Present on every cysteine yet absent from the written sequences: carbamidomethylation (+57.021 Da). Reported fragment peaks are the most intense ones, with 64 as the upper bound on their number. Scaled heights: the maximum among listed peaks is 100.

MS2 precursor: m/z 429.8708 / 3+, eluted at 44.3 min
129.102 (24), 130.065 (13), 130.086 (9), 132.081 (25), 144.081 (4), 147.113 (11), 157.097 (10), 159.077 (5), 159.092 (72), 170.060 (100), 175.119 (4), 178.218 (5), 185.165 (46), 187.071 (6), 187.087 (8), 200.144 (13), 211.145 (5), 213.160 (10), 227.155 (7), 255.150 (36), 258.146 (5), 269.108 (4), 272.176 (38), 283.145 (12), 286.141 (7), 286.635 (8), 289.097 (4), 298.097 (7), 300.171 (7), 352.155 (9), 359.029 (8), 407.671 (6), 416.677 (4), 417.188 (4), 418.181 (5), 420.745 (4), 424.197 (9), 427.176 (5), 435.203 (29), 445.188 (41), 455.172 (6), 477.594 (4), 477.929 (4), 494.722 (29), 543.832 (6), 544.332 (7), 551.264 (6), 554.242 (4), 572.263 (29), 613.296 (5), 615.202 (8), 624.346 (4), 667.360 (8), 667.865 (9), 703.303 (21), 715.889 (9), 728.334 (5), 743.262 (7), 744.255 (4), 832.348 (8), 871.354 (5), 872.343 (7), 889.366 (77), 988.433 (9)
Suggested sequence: WLVGEMHCQK (confidence 99%)
Monoisotopic mass: 1286.5900 Da; Precursor error: +0.4 ppm; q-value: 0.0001; Order not shown by the fragments: C8-Q9
Identified fragments:
y1-H2O	129.102
y1-NH3	130.086
y1	147.113
internal VG	157.097
internal GE-CO	159.077
imm W	159.092
internal LV-CO	185.165
internal GE	187.071
internal LV	213.160
y2-NH3	258.146
internal MH	269.108
a2	272.176
internal VGE	286.141
y4++	286.635
internal CQ	289.097
internal HC	298.097
b2	300.171
y5++	352.155
y6-H2O++	407.671
y6++	416.677
y3-NH3	418.181
p-NH3+++	424.197
y3	435.203
y7++	445.188
internal GEMH	455.172
y8++	494.722
y9++	551.264
y4	572.263
y5	703.303
y6	832.348
y7-H2O	871.354
y7-NH3	872.343
y7	889.366
y8	988.433

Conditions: The sample comes from Macaca mulatta. Experimental condition: material: depleted plasma; health: cortical injury of primary motor cortex; time: 14 days after injury (before second infusion). Digestion was done with trypsin. Fragmentation: HCD; instrument: Orbitrap Fusion Lumos.